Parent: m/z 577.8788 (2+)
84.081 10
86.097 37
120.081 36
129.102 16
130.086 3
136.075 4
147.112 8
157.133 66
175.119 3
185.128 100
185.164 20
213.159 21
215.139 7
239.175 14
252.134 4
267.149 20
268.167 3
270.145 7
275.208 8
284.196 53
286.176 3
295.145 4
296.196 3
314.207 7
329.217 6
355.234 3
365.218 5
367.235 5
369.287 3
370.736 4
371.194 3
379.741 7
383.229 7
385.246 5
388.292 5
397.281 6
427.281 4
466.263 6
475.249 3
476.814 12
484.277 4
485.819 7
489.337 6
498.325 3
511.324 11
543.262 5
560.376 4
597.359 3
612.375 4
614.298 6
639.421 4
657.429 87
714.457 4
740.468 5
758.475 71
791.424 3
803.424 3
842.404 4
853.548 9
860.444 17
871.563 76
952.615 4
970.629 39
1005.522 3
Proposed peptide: ALVLTPATLKK (prob. 99%)
Modified residues: none | Monoisotopic mass: 1153.7434 Da | Share of listed intensity explained: 82% | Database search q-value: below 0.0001 | Source protein: AP complex subunit beta (SMACR_06034, A0A8S8ZAG0) | Protein positions: 200-210 | Organism: Sordaria macrospora
Identified fragments: 147.112 [y1], 275.208 [y2], 388.292 [y3], 489.337 [y4], 560.376 [y5], 657.429 [y6], 329.217 [y6++], 758.475 [y7], 379.741 [y7++], 871.563 [y8], 970.629 [y9], 485.819 [y9++], 185.128 [b2], 284.196 [b3], 397.281 [b4], 498.325 [b5], 129.102 [y1-H2O], 130.086 [y1-NH3], 639.421 [y6-H2O], 740.468 [y7-H2O], 370.736 [y7-H2O++], 853.548 [y8-H2O], 427.281 [y8-H2O++], 952.615 [y9-H2O], 476.814 [y9-H2O++], 157.133 [a2], 369.287 [a4], 185.164 [internal LV-CO], 213.159 [internal LV], 215.139 [internal LT], 252.134 [internal TPA-H2O], 268.167 [internal ATL-H2O], 270.145 [internal TPA], 286.176 [internal ATL], 296.196 [internal VLT-H2O], 314.207 [internal VLT], 371.194 [internal TPAT], 383.229 [internal LTPA], 511.324 [internal PATLK], 84.081 [immonium K-NH3], 86.097 [immonium L/I]
Probably mixed in: KPYTSTLVDLASHSGR [z=3] - 175.119 [y1], 543.262 [y5], 614.298 [y6], 791.424 [b7], 1005.522 [b9]

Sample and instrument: The sample was taken from Sordaria macrospora. The protease used was trypsin.